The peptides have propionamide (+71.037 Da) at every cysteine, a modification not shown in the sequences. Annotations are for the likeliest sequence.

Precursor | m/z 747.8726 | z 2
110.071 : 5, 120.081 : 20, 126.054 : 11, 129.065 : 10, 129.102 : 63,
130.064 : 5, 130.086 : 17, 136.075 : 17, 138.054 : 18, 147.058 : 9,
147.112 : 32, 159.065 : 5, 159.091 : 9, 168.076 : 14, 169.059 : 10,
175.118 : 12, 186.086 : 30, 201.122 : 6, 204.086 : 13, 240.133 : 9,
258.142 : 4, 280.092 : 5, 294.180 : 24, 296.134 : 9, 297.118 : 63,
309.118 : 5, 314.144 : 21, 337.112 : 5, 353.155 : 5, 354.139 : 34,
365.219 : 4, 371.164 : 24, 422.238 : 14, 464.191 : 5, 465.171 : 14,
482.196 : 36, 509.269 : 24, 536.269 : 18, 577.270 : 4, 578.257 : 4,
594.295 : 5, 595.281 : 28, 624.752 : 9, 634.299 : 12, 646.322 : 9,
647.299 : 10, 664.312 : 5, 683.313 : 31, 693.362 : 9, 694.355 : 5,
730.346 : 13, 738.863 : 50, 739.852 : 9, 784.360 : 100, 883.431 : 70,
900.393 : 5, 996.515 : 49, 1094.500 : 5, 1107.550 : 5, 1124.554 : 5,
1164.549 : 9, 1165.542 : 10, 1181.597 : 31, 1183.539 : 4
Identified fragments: 120.081 -> F immonium, 129.065 -> internal GA, 129.102 -> y1-H2O, 130.086 -> y1-NH3, 147.112 -> y1, 168.076 -> b2-H2O, 169.059 -> b2-NH3, 186.086 -> b2, 201.122 -> internal VT, 294.180 -> y2, 296.134 -> b3-H2O, 297.118 -> b3-NH3, 314.144 -> b3, 353.155 -> b4-H2O, 354.139 -> b4-NH3, 365.219 -> y3, 371.164 -> b4, 422.238 -> y4, 482.196 -> b5-NH3, 509.269 -> y5, 594.295 -> b6-H2O, 595.281 -> b6-NH3, 646.322 -> y12-H2O++, 683.313 -> y6, 693.362 -> b7-H2O, 694.355 -> b7-NH3, 738.863 -> p-H2O++, 784.360 -> y7, 883.431 -> y8, 996.515 -> y9, 1107.550 -> y10-NH3, 1181.597 -> y11, 1183.539 -> b12-H2O
Best candidate: QGQGQLVTCSGAFK
Probability: 0.99
Competing matches: n/a
Modifications: only the fixed ones
Chemical formula: C63H103N19O21S
Mass error: +0.7 ppm
Share of listed intensity explained: 76%
Taxon: Homo sapiens
Observed mass: 1493.731 Da
Residues whose order the peaks leave open: Q1-G2

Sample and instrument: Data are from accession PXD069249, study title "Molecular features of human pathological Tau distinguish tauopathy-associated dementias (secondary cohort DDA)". The specimen is from Homo sapiens. Brain homogenised, sarkosyl-insoluble fraction isolated, FASP digestion with trypsin, C18 desalting; nanoLC (120 min gradient, C18) on Q Exactive, label-free DDA with HCD. Experimental condition: material: brain tissue, Brodmann area 39; extract: sarkosyl-insoluble fraction; clinical group: Pick's disease. Proteolytic enzyme: trypsin. Which instrument and fragmentation? Q Exactive HF and HCD.